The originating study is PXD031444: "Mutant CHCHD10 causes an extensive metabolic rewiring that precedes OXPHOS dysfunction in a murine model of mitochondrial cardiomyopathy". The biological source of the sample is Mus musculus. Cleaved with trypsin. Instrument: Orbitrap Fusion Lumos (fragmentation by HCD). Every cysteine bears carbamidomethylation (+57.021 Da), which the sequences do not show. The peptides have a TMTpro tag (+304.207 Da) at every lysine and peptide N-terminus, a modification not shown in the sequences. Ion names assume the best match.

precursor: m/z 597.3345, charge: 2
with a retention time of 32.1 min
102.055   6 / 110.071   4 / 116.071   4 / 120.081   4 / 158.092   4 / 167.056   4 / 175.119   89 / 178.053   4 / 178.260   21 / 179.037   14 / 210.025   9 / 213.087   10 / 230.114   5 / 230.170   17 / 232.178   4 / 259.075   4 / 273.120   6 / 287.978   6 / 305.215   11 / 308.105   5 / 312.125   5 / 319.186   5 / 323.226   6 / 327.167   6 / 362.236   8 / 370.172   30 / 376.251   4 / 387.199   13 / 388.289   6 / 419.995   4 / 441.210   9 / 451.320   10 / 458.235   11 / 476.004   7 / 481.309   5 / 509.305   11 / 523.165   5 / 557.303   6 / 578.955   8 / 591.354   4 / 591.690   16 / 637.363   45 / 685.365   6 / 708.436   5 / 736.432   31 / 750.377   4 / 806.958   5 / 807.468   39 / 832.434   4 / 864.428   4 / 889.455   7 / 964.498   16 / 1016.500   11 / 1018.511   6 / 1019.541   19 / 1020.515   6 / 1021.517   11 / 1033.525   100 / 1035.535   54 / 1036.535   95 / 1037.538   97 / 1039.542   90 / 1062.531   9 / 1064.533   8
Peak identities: {"imm(F)": 120.08, "y1-NH3": 158.09, "y1": 175.12, "y2-NH3": 273.12, "tag ion": 305.22, "b1": 362.24, "y3-NH3": 370.17, "y3": 387.20, "y4-NH3": 441.21, "y4": 458.24, "a2": 481.31, "b2": 509.31, "y5": 557.30, "b3": 637.36, "y6": 685.37, "a4": 708.44, "b4": 736.43, "b5": 807.47, "y7": 832.43, "b7": 1019.54}
Proposed sequence: GFQVAPDR
Probability correct: 99%
Competing matches: n/a
Modifications: only the fixed ones; Theoretical neutral mass: 1192.6525 Da; Explained intensity: 33%; Backbone bonds with an ion: 6 of 7; Organism: Mus musculus; Residues whose order the peaks leave open: P6-D7